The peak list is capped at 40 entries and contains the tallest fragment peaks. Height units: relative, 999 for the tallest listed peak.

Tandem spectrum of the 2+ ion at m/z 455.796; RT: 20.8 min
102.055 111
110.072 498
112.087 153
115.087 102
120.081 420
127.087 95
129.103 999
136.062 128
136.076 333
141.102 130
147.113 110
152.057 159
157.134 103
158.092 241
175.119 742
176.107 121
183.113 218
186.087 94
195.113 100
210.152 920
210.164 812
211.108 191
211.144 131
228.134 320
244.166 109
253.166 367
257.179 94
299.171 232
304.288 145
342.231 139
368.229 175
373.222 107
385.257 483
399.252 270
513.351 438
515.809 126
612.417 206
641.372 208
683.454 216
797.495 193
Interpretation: INAVKPLR
Probability correct: 0.99
Modifications: none | Formula: C41H75N13O10 | Share of listed intensity explained: 38% | Cleavages seen: 6 of 7 | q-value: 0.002 | Protein's organism: Macrostomum lignano | Measured neutral mass: 909.577 Da | Order taken from the database: P6-L7
Labelled peaks:
112.087,imm R-17
158.092,y1-17
175.119,y1
211.108,b2-17
228.134,b2
257.179,y4^2
299.171,b3
342.231,y6^2
368.229,y3-17
385.257,y3
399.252,y7^2
513.351,y4
612.417,y5
683.454,y6
797.495,y7

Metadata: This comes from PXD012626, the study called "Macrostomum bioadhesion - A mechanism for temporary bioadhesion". The biological material was derived from Macrostomum lignano. Enzyme used for proteolysis: trypsin. Instrument: Q Exactive; fragmentation: HCD.